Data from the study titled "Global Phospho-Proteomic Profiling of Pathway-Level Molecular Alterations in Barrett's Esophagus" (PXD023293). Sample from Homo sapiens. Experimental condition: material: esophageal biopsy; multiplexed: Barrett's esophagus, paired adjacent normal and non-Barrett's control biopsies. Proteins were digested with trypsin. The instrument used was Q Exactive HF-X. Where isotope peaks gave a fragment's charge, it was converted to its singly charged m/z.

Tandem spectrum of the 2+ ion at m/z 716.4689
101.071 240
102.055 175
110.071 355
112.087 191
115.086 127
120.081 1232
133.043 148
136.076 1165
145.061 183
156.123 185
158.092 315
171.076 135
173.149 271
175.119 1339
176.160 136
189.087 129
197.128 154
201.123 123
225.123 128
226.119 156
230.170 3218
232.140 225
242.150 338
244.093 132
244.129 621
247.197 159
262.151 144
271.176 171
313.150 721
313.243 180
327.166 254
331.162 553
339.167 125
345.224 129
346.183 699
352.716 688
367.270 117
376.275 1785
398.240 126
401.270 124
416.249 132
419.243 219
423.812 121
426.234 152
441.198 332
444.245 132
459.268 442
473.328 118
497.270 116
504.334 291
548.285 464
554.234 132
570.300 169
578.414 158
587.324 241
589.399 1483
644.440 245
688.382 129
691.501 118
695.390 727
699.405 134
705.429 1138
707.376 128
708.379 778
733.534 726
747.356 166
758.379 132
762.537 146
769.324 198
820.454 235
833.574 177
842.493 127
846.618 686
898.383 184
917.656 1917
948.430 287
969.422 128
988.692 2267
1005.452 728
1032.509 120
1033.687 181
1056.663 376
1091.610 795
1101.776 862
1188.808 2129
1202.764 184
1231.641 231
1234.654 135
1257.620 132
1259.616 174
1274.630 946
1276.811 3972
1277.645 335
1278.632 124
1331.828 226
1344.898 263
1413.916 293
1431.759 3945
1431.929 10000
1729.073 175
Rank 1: SGVSLAALK[+229.1629]K[+229.1629]
Assignment confidence: almost certain, 99%
Elemental formula: C59[13C]8H120N14[15N]2O17 | Intensity explained: 46% | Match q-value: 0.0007
Peaks accounted for: 145.061 (b2), 226.119 (b3-H2O), 230.170 (tag ion), 244.129 (b3), 313.150 (b4-H2O), 331.162 (b4), 376.275 (y1), 416.249 (a5), 426.234 (b5-H2O), 444.245 (b5), 497.270 (b6-H2O), 644.440 (y8++), 699.405 (b8), 733.534 (y2), 846.618 (y3), 917.656 (y4), 988.692 (y5), 1056.663 (b9), 1101.776 (y6), 1188.808 (y7), 1344.898 (y9), 1431.929 (p)